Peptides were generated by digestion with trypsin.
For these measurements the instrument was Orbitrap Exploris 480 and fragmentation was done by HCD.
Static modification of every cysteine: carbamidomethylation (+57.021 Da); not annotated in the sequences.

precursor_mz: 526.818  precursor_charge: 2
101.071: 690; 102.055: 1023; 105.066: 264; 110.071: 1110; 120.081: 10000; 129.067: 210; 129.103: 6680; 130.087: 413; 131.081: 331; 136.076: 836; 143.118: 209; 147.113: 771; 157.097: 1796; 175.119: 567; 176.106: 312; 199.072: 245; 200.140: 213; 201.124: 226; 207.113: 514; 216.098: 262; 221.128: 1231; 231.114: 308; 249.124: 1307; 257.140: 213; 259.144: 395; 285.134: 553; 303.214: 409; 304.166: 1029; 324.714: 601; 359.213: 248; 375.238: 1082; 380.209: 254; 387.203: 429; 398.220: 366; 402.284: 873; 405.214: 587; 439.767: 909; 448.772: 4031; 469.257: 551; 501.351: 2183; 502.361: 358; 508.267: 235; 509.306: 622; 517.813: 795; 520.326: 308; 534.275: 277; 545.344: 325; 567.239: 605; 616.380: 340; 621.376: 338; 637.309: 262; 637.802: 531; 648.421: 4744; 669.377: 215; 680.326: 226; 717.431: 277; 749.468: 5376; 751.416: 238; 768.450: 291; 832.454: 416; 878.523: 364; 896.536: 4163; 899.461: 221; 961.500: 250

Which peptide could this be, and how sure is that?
{"GVFTFVVRK": "99%"}

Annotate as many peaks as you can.
imm. F at 120.081, a2 at 129.103, y1-NH3 at 130.087, y1 at 147.113, b2 at 157.097, internal FT-CO at 221.128, internal FT-H2O at 231.114, internal FT at 249.124, y2 at 303.214, b3 at 304.166, y5++ at 324.714, y6++ at 375.238, b4-H2O at 387.203, y3 at 402.284, b4 at 405.214, y7-H2O++ at 439.767, y7++ at 448.772, y4 at 501.351, parent-H2O++ at 517.813, b5-H2O at 534.275, y5 at 648.421, y6 at 749.468, y7-H2O at 878.523, y7 at 896.536

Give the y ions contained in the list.
y1, y2, y3, y4, y5, y6 and y7.

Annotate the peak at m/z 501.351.
The ion y4 accounts for m/z 501.351: the last 4 residues (VVRK), charge 1+.

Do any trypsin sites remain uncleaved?
Count: 1. Location: after R8.

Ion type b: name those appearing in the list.
b2, b3 and b4.